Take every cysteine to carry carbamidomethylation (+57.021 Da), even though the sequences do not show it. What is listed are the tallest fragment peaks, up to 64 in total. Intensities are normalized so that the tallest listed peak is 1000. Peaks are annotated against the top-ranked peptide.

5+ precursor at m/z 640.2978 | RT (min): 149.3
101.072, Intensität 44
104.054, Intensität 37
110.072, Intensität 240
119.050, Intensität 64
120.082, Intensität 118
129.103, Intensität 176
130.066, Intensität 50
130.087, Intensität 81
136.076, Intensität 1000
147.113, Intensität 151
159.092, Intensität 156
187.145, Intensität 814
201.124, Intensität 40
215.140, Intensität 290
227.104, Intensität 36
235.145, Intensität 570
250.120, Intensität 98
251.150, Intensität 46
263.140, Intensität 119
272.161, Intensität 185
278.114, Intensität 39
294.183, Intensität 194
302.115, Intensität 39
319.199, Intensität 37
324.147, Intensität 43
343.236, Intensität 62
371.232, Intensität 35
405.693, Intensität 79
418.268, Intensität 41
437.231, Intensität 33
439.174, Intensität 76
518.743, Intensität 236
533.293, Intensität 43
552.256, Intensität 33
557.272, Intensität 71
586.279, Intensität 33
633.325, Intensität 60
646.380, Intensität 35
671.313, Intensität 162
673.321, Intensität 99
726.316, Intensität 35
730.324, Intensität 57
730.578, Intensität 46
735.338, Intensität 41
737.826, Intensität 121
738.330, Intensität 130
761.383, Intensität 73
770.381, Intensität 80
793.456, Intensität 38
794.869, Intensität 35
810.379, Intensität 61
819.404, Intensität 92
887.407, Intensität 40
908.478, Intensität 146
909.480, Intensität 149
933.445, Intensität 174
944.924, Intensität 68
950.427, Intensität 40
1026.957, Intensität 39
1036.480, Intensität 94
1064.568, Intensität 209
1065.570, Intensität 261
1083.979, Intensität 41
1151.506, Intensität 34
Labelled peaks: 147.113 (y1) | 294.183 (y2) | 673.321 (y5) | 810.379 (y6) | 405.693 (y6²⁺) | 1036.480 (y8) | 518.743 (y8²⁺) | 1151.506 (y9) | 737.826 (y11²⁺) | 887.407 (y13²⁺) | 944.924 (y14²⁺) | 263.140 (b2) | 819.404 (b7) | 933.445 (b8) | 129.103 (y1-H2O) | 130.087 (y1-NH3) | 235.145 (a2) | 227.104 (int(PE)) | 250.120 (int(NY-CO)) | 251.150 (int(IH)) | 278.114 (int(NY)) | 302.115 (int(DW)) | 324.147 (int(HW)) | 437.231 (int(WIH)) | 439.174 (int(HWD)) | 552.256 (int(DWIH)) | 110.072 (imm H) | 120.082 (imm F) | 136.076 (imm Y) | 159.092 (imm W) | 738.330 (y11²⁺ 13C)
Best candidate: YVVREGDNVNYDWIHWDPEHSYEFK [0.99]
Modified residues: none | Chemical formula: C148H197N37O44 | Calculated monoisotopic mass: 3196.4315 Da | Mass error: +6.6 ppm | Cleavages seen: 12 of 24 | Organism: Homo sapiens | Precursor neutral mass: 3196.453 Da

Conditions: The biological material was derived from Homo sapiens. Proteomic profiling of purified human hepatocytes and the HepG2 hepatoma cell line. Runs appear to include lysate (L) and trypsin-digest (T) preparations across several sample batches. The sample: method: Q Exactive, LC-MS/MS. The digest was prepared with trypsin. Ions fragmented via HCD.